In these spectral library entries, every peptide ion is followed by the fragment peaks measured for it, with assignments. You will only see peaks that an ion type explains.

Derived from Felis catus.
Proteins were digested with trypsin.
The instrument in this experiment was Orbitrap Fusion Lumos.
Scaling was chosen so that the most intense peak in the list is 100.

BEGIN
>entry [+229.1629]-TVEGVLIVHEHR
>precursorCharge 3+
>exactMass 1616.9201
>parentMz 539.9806
mass/charge	abundance	Annotation
110.07	31	immonium H
175.12	27	y1
227.17	7	internal LI
230.17	65	cleaved tag
289.64	24	y4²⁺
312.18	21	y2
331.22	6	b1
339.18	13	y5²⁺
395.72	4	y6²⁺
430.29	8	b2
441.22	16	y3
559.33	13	b3
561.25	4	y4-NH3
578.28	53	y4
589.36	17	b9²⁺
616.35	71	b4
677.35	67	y5
687.42	23	a5
715.42	100	b5
790.43	37	y6
800.50	7	a6
828.50	86	b6
903.51	16	y7
941.58	26	b7
1040.65	10	b8
1059.60	5	y9
END
Match probability: 0.99